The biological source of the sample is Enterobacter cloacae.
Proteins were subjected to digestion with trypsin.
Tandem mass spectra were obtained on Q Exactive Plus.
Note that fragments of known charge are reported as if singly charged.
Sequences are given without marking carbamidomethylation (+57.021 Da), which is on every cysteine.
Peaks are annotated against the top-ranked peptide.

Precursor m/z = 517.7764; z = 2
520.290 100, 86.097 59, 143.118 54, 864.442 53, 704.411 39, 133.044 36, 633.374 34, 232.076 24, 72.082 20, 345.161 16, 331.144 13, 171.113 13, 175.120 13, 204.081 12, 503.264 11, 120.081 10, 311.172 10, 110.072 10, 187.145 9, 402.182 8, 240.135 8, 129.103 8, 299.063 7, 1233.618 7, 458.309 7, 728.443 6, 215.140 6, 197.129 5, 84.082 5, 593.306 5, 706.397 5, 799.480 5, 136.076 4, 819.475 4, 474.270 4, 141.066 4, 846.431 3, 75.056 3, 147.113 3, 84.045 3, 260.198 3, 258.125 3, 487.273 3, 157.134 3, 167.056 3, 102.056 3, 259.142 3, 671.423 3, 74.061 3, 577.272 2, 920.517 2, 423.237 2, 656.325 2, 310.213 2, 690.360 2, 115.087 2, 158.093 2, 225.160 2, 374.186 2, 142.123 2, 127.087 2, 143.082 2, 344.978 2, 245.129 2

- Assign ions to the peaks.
  74.06,imm T
86.10,imm L/I
120.08,imm F
133.04,imm C(cam)
143.12,a2
158.09,y1-NH3
171.11,b2
175.12,y1
204.08,int(CA-CO)
232.08,int(CA)
245.13,int(PF)
259.14,y2-NH3
331.14,b3
345.16,int(ICA)
374.19,a4
402.18,b4
423.24,y3
503.26,y4-NH3
520.29,y4
633.37,y5
704.41,y6
846.43,y7-H2O
864.44,y7

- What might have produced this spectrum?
  #1 GICALPFTR (0.99)

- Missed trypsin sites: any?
  Missed sites: 0.

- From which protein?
  30S ribosomal protein S12 methylthiotransferase accessory protein YcaO (DN595_01310, A0AB37VNE8), residues 163 to 171 (not unique: other genes encoding it, 8).

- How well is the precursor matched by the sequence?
  Referenced to the computed m/z of 517.7762, the error is +0.3 ppm.